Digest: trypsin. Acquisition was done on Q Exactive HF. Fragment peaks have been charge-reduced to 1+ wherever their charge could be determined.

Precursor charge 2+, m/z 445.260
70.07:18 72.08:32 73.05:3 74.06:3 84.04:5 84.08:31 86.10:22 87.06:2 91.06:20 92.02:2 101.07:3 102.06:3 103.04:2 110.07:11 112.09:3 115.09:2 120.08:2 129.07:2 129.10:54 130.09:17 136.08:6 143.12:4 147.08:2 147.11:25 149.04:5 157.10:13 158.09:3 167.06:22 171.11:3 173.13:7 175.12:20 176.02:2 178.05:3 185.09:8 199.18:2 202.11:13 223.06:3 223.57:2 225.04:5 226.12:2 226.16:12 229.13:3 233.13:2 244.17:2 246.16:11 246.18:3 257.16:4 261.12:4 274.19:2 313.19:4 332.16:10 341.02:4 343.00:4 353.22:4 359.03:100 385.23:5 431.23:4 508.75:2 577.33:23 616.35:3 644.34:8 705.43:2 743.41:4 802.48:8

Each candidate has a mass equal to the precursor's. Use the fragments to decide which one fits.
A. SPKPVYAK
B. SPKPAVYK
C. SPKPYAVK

The peptide is SPKPYAVK (C).

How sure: good
Peak identities:
* 129.10 = y1-H2O
* 72.08 = V immonium
* 84.08 = K-NH3 immonium
* 147.11 = y1
* 577.33 = y5
* 70.07 = P immonium
* 130.09 = y1-NH3
* 157.10 = a2
* 332.16 = int. PYA
* 644.34 = b6
* 185.09 = b2
* 802.48 = y7
* 136.08 = Y immonium
* 431.23 = int. PYAV
* 353.22 = y6(2+)
* 743.41 = b7
* 313.19 = b3
* 246.18 = y2
* 616.35 = a6
* 705.43 = y6